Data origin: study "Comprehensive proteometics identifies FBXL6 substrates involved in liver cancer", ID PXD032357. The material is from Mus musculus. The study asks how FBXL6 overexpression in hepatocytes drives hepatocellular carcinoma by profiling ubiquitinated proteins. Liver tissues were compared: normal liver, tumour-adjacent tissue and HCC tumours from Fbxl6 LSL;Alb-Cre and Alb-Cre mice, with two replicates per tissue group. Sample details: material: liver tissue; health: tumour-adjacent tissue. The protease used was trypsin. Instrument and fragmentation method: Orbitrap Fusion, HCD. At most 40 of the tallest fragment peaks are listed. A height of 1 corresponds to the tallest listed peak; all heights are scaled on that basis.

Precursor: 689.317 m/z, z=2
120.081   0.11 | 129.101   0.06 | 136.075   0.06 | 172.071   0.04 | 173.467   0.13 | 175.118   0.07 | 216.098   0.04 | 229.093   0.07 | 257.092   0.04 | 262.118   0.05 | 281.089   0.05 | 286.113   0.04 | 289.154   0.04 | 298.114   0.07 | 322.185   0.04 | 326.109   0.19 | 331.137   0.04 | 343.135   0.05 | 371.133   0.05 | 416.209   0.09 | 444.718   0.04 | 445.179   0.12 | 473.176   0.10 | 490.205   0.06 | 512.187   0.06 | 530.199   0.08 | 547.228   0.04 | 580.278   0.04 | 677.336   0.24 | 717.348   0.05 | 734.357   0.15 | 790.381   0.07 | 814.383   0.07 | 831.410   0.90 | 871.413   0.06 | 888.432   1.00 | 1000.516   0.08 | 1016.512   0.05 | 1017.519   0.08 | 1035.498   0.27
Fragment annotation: 175.118 = y1 +R, 322.185 = y2 +F, 580.278 = y5 +GSN, 677.336 = y6 +P, 734.357 = y7 +G, 831.410 = y8 +P, 416.209 = y8++, 888.432 = y9 +G, 444.718 = y9++, 1035.498 = y10 +F, 172.071 = b3 +GGG, 229.093 = b4 +G, 343.135 = b5 +N, 490.205 = b6 +F, 547.228 = b7 +G, 814.383 = y8-NH3, 871.413 = y9-NH3, 326.109 = b5-NH3, 473.176 = b6-NH3, 530.199 = b7-NH3, 262.118 = internal NF, 286.113 = internal GGGN, 120.081 = immonium F
Leading candidate: GGGGNFGPGPGSNFR [0.99]
Mods: none
Formula: C59H84N20O19
Explained intensity: 78%
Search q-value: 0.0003
Protein match: Heterogeneous nuclear ribonucleoproteins A2/B1 (Hnrnpa2b1, O88569)
Location: 214-228
Protein's organism: Mus musculus
Order taken from the database: G11-N13